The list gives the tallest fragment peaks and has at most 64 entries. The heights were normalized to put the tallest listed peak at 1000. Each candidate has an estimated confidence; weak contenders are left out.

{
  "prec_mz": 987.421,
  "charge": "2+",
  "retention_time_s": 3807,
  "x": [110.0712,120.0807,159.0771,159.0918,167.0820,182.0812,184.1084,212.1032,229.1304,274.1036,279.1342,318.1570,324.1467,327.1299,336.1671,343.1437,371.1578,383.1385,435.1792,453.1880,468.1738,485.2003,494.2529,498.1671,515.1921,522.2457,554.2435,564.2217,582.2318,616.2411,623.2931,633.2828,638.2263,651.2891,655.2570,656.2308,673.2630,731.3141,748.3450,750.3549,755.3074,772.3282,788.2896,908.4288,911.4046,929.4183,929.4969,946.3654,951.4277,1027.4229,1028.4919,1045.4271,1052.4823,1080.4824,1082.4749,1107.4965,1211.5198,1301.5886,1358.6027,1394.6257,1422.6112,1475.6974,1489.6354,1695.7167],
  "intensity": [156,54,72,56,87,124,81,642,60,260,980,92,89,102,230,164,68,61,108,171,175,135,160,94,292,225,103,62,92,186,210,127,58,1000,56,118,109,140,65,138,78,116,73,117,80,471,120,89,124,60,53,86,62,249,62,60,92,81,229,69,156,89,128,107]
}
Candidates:
* TGDPNMGDSAVPTHWEPY (confidence 0.99)
Theoretical neutral mass: 1972.8261 Da; Cleavages seen: 12 of 17; From protein: Bile salt-activated lipase (CEL, P19835); Measured neutral mass: 1972.827 Da
Identified fragments:
110.0712  imm. H
159.0771  b2
159.0918  imm. W
182.0812  y1
184.1084  int PN-CO
212.1032  int PN
274.1036  b3
279.1342  y2
318.1570  int PTH-H2O
324.1467  int HW
327.1299  int DPN
336.1671  int PTH
343.1437  int PNM
371.1578  b4
435.1792  int HWE-H2O
453.1880  int HWE
468.1738  b5-NH3
485.2003  b5
515.1921  int PNMGD
522.2457  int PTHW
616.2411  b6
651.2891  y11^2+
655.2570  b7-H2O
656.2308  b7-NH3
673.2630  b7
731.3141  y5
748.3450  int PTHWEP
788.2896  b8
911.4046  y7-H2O
929.4183  y7
946.3654  b10
1027.4229  b11-H2O
1028.4919  y8
1045.4271  b11
1301.5886  y11
1358.6027  y12
1489.6354  y13
1695.7167  b16

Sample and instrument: Sample origin: Homo sapiens. Sample details: clinical group: histologically normal; time: adult; material: pancreas; extract: basic reversed-phase peptide fractionation; method: basic reversed-phase fractionation, LTQ Orbitrap Elite; fraction: 01. The method of fragmentation was HCD.